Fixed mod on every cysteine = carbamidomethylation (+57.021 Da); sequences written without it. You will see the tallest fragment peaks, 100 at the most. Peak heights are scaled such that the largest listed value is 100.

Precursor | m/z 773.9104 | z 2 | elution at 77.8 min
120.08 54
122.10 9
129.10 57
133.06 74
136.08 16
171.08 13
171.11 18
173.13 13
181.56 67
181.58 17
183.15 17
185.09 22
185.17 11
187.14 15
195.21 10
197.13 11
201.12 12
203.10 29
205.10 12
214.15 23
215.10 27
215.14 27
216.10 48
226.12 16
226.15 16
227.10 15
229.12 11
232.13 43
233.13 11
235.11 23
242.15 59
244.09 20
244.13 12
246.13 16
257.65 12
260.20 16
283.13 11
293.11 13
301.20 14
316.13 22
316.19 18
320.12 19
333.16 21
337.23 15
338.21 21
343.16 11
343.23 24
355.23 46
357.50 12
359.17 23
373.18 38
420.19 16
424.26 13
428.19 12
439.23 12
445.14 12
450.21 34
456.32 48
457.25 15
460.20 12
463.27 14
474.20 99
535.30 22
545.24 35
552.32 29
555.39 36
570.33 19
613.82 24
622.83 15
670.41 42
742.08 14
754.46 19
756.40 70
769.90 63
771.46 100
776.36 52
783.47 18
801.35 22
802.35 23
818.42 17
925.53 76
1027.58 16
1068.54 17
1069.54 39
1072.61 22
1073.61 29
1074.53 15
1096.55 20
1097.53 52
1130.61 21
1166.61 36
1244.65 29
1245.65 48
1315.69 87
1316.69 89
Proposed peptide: KLTIVDTPGFGDAVN
Conf.: 0.99
Calculated mass: 1545.8039 Da
Bond coverage: 10 of 14
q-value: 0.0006
From protein: Septin-5 (SEPTIN5, Q99719)
Location: 103-117
Neutral mass: 1545.806 Da
Identified fragments: F immonium (120.08), y1 (133.06), y2-NH3 (215.10), y2 (232.13), int(GDA) (244.09), int(FGD) (320.12), int(GDAV) (343.16), b3 (343.23), int(PGFG) (359.17), b4 (456.32), b9 2+ (463.27), int(PGFGD) (474.20), int(PGFGDA) (545.24), b5 (555.39), b12-H2O 2+ (613.82), b12 2+ (622.83), b6 (670.41), b7 (771.46), y8 (776.36), b9 (925.53), b10 (1072.61), b10 isotope (1073.61), b12 (1244.65), b13 (1315.69), b13 isotope (1316.69)

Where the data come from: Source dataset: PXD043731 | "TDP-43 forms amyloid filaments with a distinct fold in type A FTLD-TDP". Taxonomy: Homo sapiens. Digestion enzyme: chymotrypsin. Acquisition: HCD on Orbitrap Eclipse.